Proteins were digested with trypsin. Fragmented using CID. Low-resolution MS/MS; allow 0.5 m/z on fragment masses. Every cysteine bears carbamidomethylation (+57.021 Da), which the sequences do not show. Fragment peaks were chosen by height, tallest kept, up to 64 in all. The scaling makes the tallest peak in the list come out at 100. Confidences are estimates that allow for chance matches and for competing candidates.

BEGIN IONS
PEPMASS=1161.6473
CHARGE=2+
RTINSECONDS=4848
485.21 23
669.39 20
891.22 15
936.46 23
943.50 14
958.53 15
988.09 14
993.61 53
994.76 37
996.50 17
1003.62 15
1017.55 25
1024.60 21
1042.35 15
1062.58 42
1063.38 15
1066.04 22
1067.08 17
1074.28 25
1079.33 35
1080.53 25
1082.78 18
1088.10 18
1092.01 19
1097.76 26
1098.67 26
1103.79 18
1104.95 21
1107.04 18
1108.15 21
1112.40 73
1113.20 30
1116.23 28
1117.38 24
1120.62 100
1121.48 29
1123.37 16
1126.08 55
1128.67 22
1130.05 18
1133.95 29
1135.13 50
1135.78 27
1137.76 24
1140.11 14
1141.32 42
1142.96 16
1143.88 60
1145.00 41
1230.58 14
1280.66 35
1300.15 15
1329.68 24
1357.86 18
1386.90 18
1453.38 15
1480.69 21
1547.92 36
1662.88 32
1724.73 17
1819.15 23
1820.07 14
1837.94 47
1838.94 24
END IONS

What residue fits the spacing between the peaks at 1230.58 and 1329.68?
Delta = 99.10; match: valine (V) (residue mass 99.07).

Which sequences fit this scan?
SFVAVGVDPAVMGVGPAVAIPAAVK (prob. 99%)

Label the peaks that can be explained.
[(485.21, "y_5+"), (669.39, "y_7+"), (936.46, "y_10+"), (943.50, "b_10+"), (993.61, "y_11+"), (994.76, "y_11+ isotope"), (1024.60, "b_11-H2O+"), (1230.58, "b_13+"), (1280.66, "y_14+"), (1329.68, "b_14+"), (1547.92, "y_17+"), (1662.88, "y_18+"), (1724.73, "b_19+"), (1837.94, "b_20+"), (1838.94, "b_20+ isotope")]